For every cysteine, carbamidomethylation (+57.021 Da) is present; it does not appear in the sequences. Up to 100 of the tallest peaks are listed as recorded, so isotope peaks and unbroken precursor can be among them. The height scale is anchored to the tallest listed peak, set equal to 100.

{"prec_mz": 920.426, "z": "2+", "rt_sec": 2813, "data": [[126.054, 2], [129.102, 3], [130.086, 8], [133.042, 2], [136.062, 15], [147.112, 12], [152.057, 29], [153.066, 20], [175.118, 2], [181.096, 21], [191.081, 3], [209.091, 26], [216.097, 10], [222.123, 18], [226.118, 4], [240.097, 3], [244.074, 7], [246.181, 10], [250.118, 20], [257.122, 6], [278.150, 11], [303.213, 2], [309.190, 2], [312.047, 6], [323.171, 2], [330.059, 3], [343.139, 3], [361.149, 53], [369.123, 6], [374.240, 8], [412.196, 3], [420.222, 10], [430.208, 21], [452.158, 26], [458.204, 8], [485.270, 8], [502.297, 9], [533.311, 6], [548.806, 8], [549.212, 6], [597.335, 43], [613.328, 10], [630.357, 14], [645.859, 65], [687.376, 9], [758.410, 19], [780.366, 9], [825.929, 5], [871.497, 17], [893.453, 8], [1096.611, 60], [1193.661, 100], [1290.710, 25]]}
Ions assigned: 129.102 y1-H2O; 130.086 y1-NH3; 133.042 imm C(cam); 147.112 y1; 181.096 a2; 191.081 b2-H2O; 209.091 b2; 226.118 PQ internal; 246.181 y2; 257.122 QQ internal; 323.171 PPQ internal; 369.123 b3; 374.240 y3; 420.222 PPPQ internal; 452.158 b4-H3PO4; 485.270 y4-NH3; 502.297 y4; 548.806 y9 2+; 549.212 b5-H3PO4; 597.335 y10 2+; 613.328 y5-NH3; 630.357 y5; 645.859 y11 2+; 687.376 y12-H3PO4 2+; 758.410 y6; 871.497 y7; 1096.611 y9; 1193.661 y10; 1290.710 y11
Best hit: (-17.03)-QPCT(+79.97)PPPQLQQQQVK
Posterior probability: 0.99
Competing matches: none close
Modified residues: cyclisation to pyroglutamate on the N-terminus and phosphorylation on T4; Calculated monoisotopic mass: 1838.8386 Da; Intensity explained: 67%; Bonds covered: 12 of 14; Species: Homo sapiens; Order not shown by the fragments: Q1-P2, P7-Q8

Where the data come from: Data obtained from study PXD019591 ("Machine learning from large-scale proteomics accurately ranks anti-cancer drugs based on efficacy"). The sample comes from Homo sapiens. Conditions of this sample: material: cancer cell line. The digesting enzyme was trypsin. Instrument of acquisition: Q Exactive Plus.